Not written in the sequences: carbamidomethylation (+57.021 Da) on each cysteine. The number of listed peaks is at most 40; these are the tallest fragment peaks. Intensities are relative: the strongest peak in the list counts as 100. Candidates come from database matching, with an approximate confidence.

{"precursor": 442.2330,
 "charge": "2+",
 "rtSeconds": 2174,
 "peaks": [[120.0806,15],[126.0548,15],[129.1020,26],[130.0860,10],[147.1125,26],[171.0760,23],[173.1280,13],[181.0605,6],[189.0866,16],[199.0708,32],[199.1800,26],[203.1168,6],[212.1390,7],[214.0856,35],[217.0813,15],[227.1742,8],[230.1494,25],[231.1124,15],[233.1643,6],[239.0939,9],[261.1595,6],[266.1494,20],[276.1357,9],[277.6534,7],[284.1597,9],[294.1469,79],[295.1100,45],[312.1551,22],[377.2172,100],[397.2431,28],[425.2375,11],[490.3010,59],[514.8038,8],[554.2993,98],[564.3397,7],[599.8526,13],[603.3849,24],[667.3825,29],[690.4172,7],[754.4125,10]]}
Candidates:
1) ESLIFM(ox)K 0.99
Modifications: oxidation on M6; Chemical formula: C40H66N8O12S; Mass error: -0.7 ppm; Share of listed intensity explained: 77%; Cleavages seen: 5 of 6; Neutral mass: 882.451 Da; Order not shown by the fragments: I4-F5
Annotation:
147.1125: y1
294.1469: y2
554.2993: y4
277.6534: y4^2
667.3825: y5
754.4125: y6
217.0813: b2
129.1020: y1-H2O
130.0860: y1-NH3
230.1494: y2-CH4SO
276.1357: y2-H2O
377.2172: y3-CH4SO
490.3010: y4-CH4SO
603.3849: y5-CH4SO
690.4172: y6-CH4SO
199.0708: b2-H2O
312.1551: b3-H2O
425.2375: b4-H2O
189.0866: a2
199.1800: int(LI-CO)
227.1742: int(LI)
233.1643: int(IF-CO)
261.1595: int(IF)
295.1100: int(FM(ox))
120.0806: immonium F

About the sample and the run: The analysed material came from Homo sapiens. The digestion used trypsin. Ions fragmented via HCD.